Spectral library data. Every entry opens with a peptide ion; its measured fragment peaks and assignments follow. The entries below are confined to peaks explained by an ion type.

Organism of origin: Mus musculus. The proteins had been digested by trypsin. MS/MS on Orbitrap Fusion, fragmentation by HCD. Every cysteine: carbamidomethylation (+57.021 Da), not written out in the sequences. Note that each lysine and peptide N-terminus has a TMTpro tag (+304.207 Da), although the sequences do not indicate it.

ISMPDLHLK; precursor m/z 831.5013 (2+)
451.322/100 <y1>; 1026.629/57 <y6>
418.300/50 <b1>; 848.452/41 <b5>
814.550/39 <y4>; 701.466/38 <y3>
305.216/37 <whole tag>; 1244.708/33 <y8>
505.332/31 <b2>; 1098.599/31 <b7>
564.407/30 <y2>; 390.306/29 <a1>
961.540/25 <b6>; 636.373/24 <b3>
110.072/22 <H immonium>; 618.363/18 <b3-H2O>
608.378/18 <a3>; 1081.582/16 <b7-H2O+i>
1070.606/15 <a7>; 1211.679/15 <b8>
1080.583/14 <b7-H2O>
Posterior probability: 0.99